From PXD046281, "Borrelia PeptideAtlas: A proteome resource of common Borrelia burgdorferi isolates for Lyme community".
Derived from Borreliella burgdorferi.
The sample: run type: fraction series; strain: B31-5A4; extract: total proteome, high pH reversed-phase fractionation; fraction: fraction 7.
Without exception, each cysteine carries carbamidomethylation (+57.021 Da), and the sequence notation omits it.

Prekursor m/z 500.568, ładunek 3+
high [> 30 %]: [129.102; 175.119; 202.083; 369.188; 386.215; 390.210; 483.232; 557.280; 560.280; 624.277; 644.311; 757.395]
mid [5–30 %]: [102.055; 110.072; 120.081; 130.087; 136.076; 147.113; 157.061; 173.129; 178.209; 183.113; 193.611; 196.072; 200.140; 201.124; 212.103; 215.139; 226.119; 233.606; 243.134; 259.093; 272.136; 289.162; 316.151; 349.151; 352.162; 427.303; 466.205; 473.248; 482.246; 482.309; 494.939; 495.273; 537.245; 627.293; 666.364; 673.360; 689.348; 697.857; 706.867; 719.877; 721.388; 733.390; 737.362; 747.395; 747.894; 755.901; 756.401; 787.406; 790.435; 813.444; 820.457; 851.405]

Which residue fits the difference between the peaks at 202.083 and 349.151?
The residue mass of phenylalanine (F) is 147.068, which matches the gap of 147.068.

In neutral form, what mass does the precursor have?
Result 1498.682 Da; calc: (m/z − 1.00728) × 3.

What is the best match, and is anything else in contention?
SNFSNVNLSM(+15.99)GTGR
Match confidence: very high, 98%
Next best: none close

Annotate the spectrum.
120.081 is imm F, 175.119 is y1, 202.083 is b2, 349.151 is b3, 369.188 is y7²⁺, 390.210 is y4, 473.248 is y5-CH4SO, 537.245 is y5, 560.280 is y6-CH4SO, 624.277 is y6, 673.360 is y7-CH4SO, 737.362 is y7, 787.406 is y8-CH4SO, 851.405 is y8

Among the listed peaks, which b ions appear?
b2 and b3.

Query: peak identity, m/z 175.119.
mz=175.119; ion=y1; description=the last residue (R), charge 1+

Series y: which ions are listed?
y1, y4, y5, y6, y7 and y8.